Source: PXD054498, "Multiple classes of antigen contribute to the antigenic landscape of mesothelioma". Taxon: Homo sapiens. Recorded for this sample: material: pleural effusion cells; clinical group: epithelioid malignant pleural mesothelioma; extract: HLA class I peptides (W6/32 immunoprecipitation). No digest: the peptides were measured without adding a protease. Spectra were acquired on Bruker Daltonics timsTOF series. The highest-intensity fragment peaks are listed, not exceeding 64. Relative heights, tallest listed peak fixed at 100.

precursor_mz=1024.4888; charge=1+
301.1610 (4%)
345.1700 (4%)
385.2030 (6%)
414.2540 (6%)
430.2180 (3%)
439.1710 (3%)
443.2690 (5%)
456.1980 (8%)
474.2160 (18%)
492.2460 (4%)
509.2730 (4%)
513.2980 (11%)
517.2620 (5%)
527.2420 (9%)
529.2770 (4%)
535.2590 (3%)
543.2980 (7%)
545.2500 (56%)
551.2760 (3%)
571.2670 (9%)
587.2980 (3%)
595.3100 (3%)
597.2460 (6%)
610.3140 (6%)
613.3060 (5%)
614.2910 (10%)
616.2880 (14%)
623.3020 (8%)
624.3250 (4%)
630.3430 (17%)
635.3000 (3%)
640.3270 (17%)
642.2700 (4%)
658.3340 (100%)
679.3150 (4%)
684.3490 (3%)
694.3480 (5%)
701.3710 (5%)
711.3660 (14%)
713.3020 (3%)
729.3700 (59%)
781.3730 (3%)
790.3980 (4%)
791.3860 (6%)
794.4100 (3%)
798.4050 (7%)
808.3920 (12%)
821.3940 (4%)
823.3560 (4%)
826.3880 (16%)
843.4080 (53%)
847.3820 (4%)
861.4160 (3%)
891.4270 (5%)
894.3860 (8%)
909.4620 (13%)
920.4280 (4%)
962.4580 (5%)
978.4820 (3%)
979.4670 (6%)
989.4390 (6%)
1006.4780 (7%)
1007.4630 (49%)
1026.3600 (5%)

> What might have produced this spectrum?
DTKEAIANY - 99%

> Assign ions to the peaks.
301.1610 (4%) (unassigned)
345.1700 (4%) (b3)
385.2030 (6%) (int. EAIA)
414.2540 (6%) (unassigned)
430.2180 (3%) (int. TKEA)
439.1710 (3%) (unassigned)
443.2690 (5%) (unassigned)
456.1980 (8%) (b4-H2O)
474.2160 (18%) (b4)
492.2460 (4%) (unassigned)
509.2730 (4%) (unassigned)
513.2980 (11%) (unassigned)
517.2620 (5%) (a5)
527.2420 (9%) (b5-H2O)
529.2770 (4%) (unassigned)
535.2590 (3%) (unassigned)
543.2980 (7%) (unassigned)
545.2500 (56%) (b5)
551.2760 (3%) (y5)
571.2670 (9%) (unassigned)
587.2980 (3%) (unassigned)
595.3100 (3%) (unassigned)
597.2460 (6%) (unassigned)
610.3140 (6%) (unassigned)
613.3060 (5%) (unassigned)
614.2910 (10%) (unassigned)
616.2880 (14%) (unassigned)
623.3020 (8%) (unassigned)
624.3250 (4%) (unassigned)
630.3430 (17%) (a6)
635.3000 (3%) (unassigned)
640.3270 (17%) (b6-H2O)
642.2700 (4%) (unassigned)
658.3340 (100%) (b6)
679.3150 (4%) (unassigned)
684.3490 (3%) (unassigned)
694.3480 (5%) (unassigned)
701.3710 (5%) (a7)
711.3660 (14%) (b7-H2O)
713.3020 (3%) (unassigned)
729.3700 (59%) (b7)
781.3730 (3%) (unassigned)
790.3980 (4%) (y7-H2O)
791.3860 (6%) (y7-NH3)
794.4100 (3%) (unassigned)
798.4050 (7%) (unassigned)
808.3920 (12%) (unassigned)
821.3940 (4%) (unassigned)
823.3560 (4%) (unassigned)
826.3880 (16%) (b8-NH3)
843.4080 (53%) (b8)
847.3820 (4%) (unassigned)
861.4160 (3%) (unassigned)
891.4270 (5%) (y8-H2O)
894.3860 (8%) (unassigned)
909.4620 (13%) (y8)
920.4280 (4%) (unassigned)
962.4580 (5%) (unassigned)
978.4820 (3%) (unassigned)
979.4670 (6%) (unassigned)
989.4390 (6%) (unassigned)
1006.4780 (7%) (parent-H2O)
1007.4630 (49%) (parent-NH3)
1026.3600 (5%) (unassigned)